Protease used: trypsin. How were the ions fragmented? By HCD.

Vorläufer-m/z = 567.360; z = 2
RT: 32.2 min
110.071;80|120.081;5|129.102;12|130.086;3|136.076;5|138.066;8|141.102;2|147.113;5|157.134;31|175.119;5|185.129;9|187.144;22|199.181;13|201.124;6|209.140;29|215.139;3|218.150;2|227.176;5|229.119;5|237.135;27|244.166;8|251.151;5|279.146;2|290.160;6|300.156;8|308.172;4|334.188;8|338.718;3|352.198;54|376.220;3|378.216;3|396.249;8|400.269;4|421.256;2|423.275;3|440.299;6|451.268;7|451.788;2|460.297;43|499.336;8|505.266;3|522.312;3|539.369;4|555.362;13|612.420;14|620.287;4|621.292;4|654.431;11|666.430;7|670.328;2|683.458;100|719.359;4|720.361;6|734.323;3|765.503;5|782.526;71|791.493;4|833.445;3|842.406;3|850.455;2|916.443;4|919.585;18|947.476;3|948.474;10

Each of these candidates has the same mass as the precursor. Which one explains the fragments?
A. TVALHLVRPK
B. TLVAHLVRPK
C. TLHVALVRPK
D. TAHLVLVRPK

The answer is C.

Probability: 99%
Fragment annotation:
y1: 147.113
y2: 244.166
y3: 400.269
y4: 499.336
y5: 612.420
y6: 683.458
y7: 782.526
y8: 919.585
y8²⁺: 460.297
b2: 215.139
b3: 352.198
b4: 451.268
y1-H2O: 129.102
y1-NH3: 130.086
y6-NH3: 666.430
y7-NH3: 765.503
y8-NH3²⁺: 451.788
b3-H2O: 334.188
a2: 187.144
a4: 423.275
AL-CO internal: 157.134
AL internal: 185.129
HV-CO internal: 209.140
HV internal: 237.135
LH internal: 251.151
HVA internal: 308.172
LHVA internal: 421.256
ALVR internal: 440.299
imm(H): 110.071